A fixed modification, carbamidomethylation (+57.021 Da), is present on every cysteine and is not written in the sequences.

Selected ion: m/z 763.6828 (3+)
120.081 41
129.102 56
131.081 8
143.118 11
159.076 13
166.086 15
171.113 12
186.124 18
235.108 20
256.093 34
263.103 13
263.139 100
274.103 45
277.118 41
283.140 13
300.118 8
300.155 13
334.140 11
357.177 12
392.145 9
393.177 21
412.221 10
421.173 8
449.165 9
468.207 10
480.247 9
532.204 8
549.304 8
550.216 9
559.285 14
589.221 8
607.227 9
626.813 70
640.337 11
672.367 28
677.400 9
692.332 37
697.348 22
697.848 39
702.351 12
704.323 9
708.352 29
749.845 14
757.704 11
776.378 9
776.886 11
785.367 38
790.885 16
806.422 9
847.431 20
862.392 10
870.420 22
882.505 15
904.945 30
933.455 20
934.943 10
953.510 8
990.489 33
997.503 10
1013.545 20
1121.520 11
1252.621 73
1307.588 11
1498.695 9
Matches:
#1 ASDFEGIADMPSDFEKGTKPF | 99%
Mods: none
Chemical formula: C102H149N23O35S
Error: -1.8 ppm
Matched intensity: 62%
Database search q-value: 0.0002
Protein: 5'-3' exoribonuclease 2 (XRN2, Q9H0D6)
Position in protein: 572-592
Ion assignments:
| m/z | ion |
|---|---|
| 263.139 | y(2) |
| 1252.621 | y(11) |
| 626.813 | y(11)++ |
| 274.103 | b(3) |
| 277.118 | int FE |
| 120.081 | immonium F |
| 785.367 | y(14)++ |
| 692.332 | y(12)++ |
| 256.093 | b(3)-H2O |
| 870.420 | y(16)++ |
| 393.177 | a(4) |
| 235.108 | int DF-CO |
| 186.124 | int KG |
| 166.086 | y(1) |
| 749.845 | y(13)++ |
| 300.155 | int EGI |
| 159.076 | b(2) |
| 263.103 | int DF |
| 357.177 | int GIAD |
| 171.113 | int GI |
| 143.118 | int GI-CO |
| 334.140 | int FEG |
| 934.943 | y(17)++ |
| 677.400 | y(6) |
| 607.227 | b(6) |
| 550.216 | b(5) |
| 392.145 | int DFE |
| 1498.695 | y(13) |
| 704.323 | int PSDFEK |
| 449.165 | int DFEG |
| 421.173 | b(4) |
| 953.510 | y(8) |
| 549.304 | y(5) |
| 300.118 | int PSD |
| 532.204 | b(5)-H2O |
| 131.081 | a(2) |
| 589.221 | b(6)-H2O |

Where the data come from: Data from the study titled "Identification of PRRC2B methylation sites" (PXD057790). Source species: Homo sapiens. Recorded for this sample: strain: HEK 293T; extract: chymotrypsin digest. Enzyme: chymotrypsin. Tandem mass spectra were obtained on Q Exactive by means of HCD fragmentation.